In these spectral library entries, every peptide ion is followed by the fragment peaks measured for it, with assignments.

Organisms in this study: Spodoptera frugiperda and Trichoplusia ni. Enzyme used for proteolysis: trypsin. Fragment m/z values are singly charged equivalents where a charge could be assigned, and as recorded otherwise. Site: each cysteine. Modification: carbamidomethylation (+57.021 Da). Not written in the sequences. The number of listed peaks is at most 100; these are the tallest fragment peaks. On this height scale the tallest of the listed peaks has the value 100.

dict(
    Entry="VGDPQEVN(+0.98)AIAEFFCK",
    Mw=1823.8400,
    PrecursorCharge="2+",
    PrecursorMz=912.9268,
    peak_list={120.08: (7, "imm(F)"), 122.19: 7, 129.18: 8, 146.83: 9, 178.21: 25, 218.69: 9, 226.12: (75, "PQ internal"), 272.12: (13, "b3"), 307.14: (41, "y2"), 318.14: 11, 355.16: (45, "PQE internal"), 448.74: 11, 454.22: 42, 626.28: (17, "b6"), 730.33: (17, "y5"), 801.36: (48, "y6"), 985.47: 20, 1100.51: (100, "y9"), 1199.58: (47, "y10"), 1328.62: (55, "y11")}
)
Match probability: 99%

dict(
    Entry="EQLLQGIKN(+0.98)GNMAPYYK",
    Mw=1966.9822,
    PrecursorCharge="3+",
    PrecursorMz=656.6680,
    peak_list={129.07: 26, 129.10: (43, "y1-H2O"), 130.09: (9, "y1-NH3"), 133.85: 2, 135.58: 2, 136.08: (17, "imm(Y)"), 141.07: 2, 147.08: (9, "y2-NH3(2+)"), 147.11: (21, "y1"), 151.69: 2, 165.07: 2, 175.12: 4, 185.13: 2, 185.16: 5, 195.08: 3, 197.13: 4, 199.18: (13, "LL-CO internal"), 209.73: 2, 212.10: 12, 213.09: 3, 215.14: 3, 217.91: 3, 218.15: 3, 223.07: 3, 226.16: 4, 227.18: (9, "LL internal"), 233.13: (5, "PY-CO internal"), 240.10: (50, "b2-H2O"), 241.08: (5, "b2-NH3"), 242.15: (11, "QL internal"), 244.17: 52, 258.11: (30, "b2"), 261.12: (13, "PY internal"), 292.17: 3, 299.17: (14, "LQG internal"), 310.18: (36, "y2"), 325.19: 16, 353.18: (67, "b3-H2O"), 371.19: (9, "b3"), 412.25: (4, "LLQG internal"), 421.17: 3, 424.19: (6, "PYY internal"), 438.27: 4, 442.20: 3, 466.27: (12, "b4-H2O"), 473.24: (6, "y3"), 506.73: 5, 525.27: 3, 570.29: (100, "y4"), 593.78: (17, "y10(2+)"), 594.29: 12, 596.31: 4, 600.24: 3, 616.29: 11, 617.27: 16, 625.27: 4, 638.28: 5, 641.33: (27, "y5"), 647.28: 13, 678.83: (14, "y12(2+)"), 683.85: 5, 697.35: 11, 725.84: 4, 726.35: 3, 730.22: 3, 733.86: 11, 772.37: (9, "y6"), 773.39: 4, 787.39: 5, 790.88: (6, "y14-NH3(2+)"), 799.41: (30, "y14(2+)"), 843.38: 40, 899.51: 4, 943.44: (35, "y8"), 956.46: 41, 1012.45: 4, 1028.50: 4, 1041.56: 21, 1058.47: (51, "y9"), 1069.54: 76, 1141.57: 4, 1178.61: (3, "b11-H2O"), 1186.56: (35, "y10"), 1274.68: 4, 1467.70: (55, "y13-NH3"), 1484.73: (28, "y13"), 1710.90: (51, "y15")}
)
Match probability: 99%

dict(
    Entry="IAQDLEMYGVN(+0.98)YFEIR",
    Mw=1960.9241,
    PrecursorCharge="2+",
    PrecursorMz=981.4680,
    peak_list={128.11: 4, 136.08: (4, "imm(Y)"), 139.21: 4, 164.52: 5, 175.12: (11, "y1"), 195.85: 4, 200.10: (9, "AQ internal"), 201.12: 8, 243.13: (6, "LE internal"), 244.09: (20, "QD internal"), 271.11: 6, 285.39: 6, 288.20: (11, "y2"), 315.13: (19, "AQD internal"), 357.18: (7, "QDL internal"), 358.16: (10, "DLE internal"), 428.21: (22, "b4"), 512.23: 6, 542.69: 6, 564.32: (8, "y4"), 619.13: 6, 670.34: (6, "b6"), 727.38: (78, "y5"), 743.38: 6, 825.39: (7, "y13(2+)"), 842.40: (60, "y6"), 957.84: 6, 998.49: (100, "y8"), 1161.56: (83, "y9"), 1292.60: (63, "y10"), 1421.63: (45, "y11"), 1534.73: (11, "y12"), 1649.78: (23, "y13"), 1650.75: 11}
)
Match probability: 99%

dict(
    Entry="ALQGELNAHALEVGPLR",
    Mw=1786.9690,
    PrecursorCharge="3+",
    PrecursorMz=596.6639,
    peak_list={120.08: 10, 129.10: 11, 136.08: 9, 153.06: 4, 157.13: (66, "a2"), 175.12: (8, "y1"), 178.21: 18, 181.06: 27, 183.15: 4, 185.13: (11, "b2"), 187.11: 8, 197.13: 9, 199.07: 8, 201.12: 40, 204.24: 5, 209.10: 8, 210.41: 5, 211.14: 6, 215.10: 7, 215.14: 11, 225.12: 10, 228.13: 6, 235.12: 6, 237.12: 6, 239.91: 5, 244.10: 5, 258.15: 62, 286.01: 12, 312.16: 32, 340.15: 6, 356.07: 21, 357.07: 69, 357.22: 6, 366.68: 6, 397.17: 25, 425.25: (6, "y4-NH3"), 442.28: (26, "y4"), 454.22: 7, 496.29: (7, "y9(2+)"), 496.78: 5, 529.29: 10, 541.35: (21, "y5"), 545.31: 10, 553.23: 11, 571.24: 6, 588.83: (7, "y11(2+)"), 637.32: 26, 645.37: (7, "y12(2+)"), 656.33: 6, 670.39: (20, "y6"), 686.39: 6, 733.32: 7, 738.40: (45, "y14(2+)"), 738.91: 33, 763.37: 35, 781.37: 55, 783.48: (34, "y7"), 800.30: 6, 848.44: 13, 852.45: 23, 854.51: (57, "y8"), 862.44: 23, 863.43: 8, 880.44: 46, 887.45: 8, 951.47: 8, 991.58: (48, "y9"), 1046.48: 8, 1062.61: (11, "y10"), 1176.65: (10, "y11"), 1177.67: 8, 1585.83: (100, "y15-H2O")}
)
Match probability: 99%

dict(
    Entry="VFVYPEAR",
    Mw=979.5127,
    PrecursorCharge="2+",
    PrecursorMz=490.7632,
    peak_list={120.08: (32, "imm(F)"), 129.10: 6, 130.09: 5, 133.04: 1, 136.08: (7, "imm(Y)"), 141.10: 1, 147.11: 7, 175.12: (7, "y1"), 183.15: 7, 201.12: 9, 202.08: 1, 211.14: 5, 219.15: (57, "a2"), 227.10: (3, "PE internal"), 229.15: 4, 230.08: 6, 235.14: 6, 236.63: (4, "y4(2+)"), 242.08: 1, 246.16: (15, "y2"), 246.18: 1, 247.14: (45, "b2"), 292.13: 4, 300.12: 3, 306.13: 9, 318.16: (4, "y5(2+)"), 341.65: 1, 346.21: (7, "b3"), 351.20: 2, 360.12: 1, 365.19: 1, 377.14: 11, 390.17: 1, 401.98: 1, 402.98: 1, 406.21: 3, 417.26: 4, 420.00: 4, 420.99: 6, 435.19: 1, 447.72: 5, 455.23: (11, "y4-NH3"), 463.18: 7, 466.23: 4, 472.25: (53, "y4"), 474.19: 14, 517.74: 3, 532.28: 3, 576.27: 5, 579.31: 4, 611.26: 3, 618.29: (4, "y5-NH3"), 635.31: (63, "y5"), 645.29: 3, 654.30: 2, 692.40: 1, 734.38: (100, "y6"), 775.37: 2, 789.45: 5, 797.39: 1, 881.45: (23, "y7"), 903.44: 1}
)
Match probability: 99%